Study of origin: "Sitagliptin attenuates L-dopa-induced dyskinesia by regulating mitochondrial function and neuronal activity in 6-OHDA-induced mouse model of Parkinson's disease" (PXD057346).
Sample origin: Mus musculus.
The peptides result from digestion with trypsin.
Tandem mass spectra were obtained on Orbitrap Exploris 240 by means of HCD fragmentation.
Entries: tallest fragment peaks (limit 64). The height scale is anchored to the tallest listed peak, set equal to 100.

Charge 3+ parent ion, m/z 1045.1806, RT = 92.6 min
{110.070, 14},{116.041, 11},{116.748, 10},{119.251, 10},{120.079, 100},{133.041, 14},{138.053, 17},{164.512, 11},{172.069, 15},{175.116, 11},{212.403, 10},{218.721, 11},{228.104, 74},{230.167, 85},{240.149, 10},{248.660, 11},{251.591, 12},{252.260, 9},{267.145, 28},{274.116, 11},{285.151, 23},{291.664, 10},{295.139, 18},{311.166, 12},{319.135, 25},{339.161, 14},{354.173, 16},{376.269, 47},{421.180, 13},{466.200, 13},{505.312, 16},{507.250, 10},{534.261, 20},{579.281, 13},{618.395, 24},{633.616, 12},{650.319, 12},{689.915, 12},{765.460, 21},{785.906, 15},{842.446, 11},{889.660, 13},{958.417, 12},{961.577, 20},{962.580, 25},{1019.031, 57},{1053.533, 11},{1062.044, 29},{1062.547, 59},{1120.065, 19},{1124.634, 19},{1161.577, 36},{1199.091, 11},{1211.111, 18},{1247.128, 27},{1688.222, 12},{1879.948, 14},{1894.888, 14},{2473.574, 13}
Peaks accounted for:
y1	376.269
y2	505.312
y3	618.395
y4	765.460
y6	961.577
y7	1124.634
y15 2+	1062.044
b2	295.139
b4	466.200
b5	579.281
b6	650.319
y15-NH3 2+	1053.533
a2	267.145
internal GNL	285.151
internal FGN	319.135
internal PQQ	354.173
internal YPVF	507.250
imm. F	120.079
imm. C(cam)	133.041
cleaved tag	230.167
y15 2+ isotope	1062.547
Proposed peptides:
1. FFGNLAVM(+15.99)DSPQQIC(+57.02)ERYPVFLEK(+229.16) (90%)
Calculated mass: 3132.5616 Da
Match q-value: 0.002
Source protein: 26S proteasome non-ATPase regulatory subunit 5 (Psmd5, Q8BJY1)
Residues whose order the peaks leave open: G3-N4, V7-D9, S10-R17, P19-V20